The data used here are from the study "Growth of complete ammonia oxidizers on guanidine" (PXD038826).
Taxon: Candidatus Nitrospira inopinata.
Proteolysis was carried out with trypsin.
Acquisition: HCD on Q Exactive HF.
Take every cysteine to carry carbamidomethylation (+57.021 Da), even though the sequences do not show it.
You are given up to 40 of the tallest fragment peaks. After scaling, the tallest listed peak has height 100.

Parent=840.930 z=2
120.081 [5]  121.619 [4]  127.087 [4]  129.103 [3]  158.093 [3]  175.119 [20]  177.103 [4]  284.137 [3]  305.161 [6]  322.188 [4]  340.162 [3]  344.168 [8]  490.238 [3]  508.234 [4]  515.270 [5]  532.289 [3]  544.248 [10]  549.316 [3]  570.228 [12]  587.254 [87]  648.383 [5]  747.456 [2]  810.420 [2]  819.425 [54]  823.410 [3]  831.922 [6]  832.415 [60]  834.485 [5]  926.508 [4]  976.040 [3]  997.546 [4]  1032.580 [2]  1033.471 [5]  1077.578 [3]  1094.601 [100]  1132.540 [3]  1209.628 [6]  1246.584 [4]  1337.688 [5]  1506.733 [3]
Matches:
#1 [Carbamyl]-GSRQDPYSVVNIFR	85%
#2 none of these	15%
Modified residues: carbamylation on the N-terminus; Calculated monoisotopic mass: 1679.8380 Da; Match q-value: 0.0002; From protein: Putative Nitrite oxidoreductase, cytochrome c containing membrane subunit (NITINOP_3335, A0A0S4KV82); Location: 238-251; Observed mass: 1679.845 Da
Peak identities: y1 = 175.119; y2 = 322.188; y4 = 549.316; y5 = 648.383; y6 = 747.456; y7 = 834.485; y8 = 997.546; y9 = 1094.601; y10 = 1209.628; y11 = 1337.688; b3 = 344.168; b5 = 587.254; b9 = 1033.471; b10 = 1132.540; b11 = 1246.584; b13 = 1506.733; y1-NH3 = 158.093; y2-NH3 = 305.161; y4-NH3 = 532.289; y9-NH3 = 1077.578; b5-NH3 = 570.228; b9-H2O²⁺ = 508.234; precursor-H2O²⁺ = 831.922; precursor-NH3²⁺ = 832.415; imm(F) = 120.081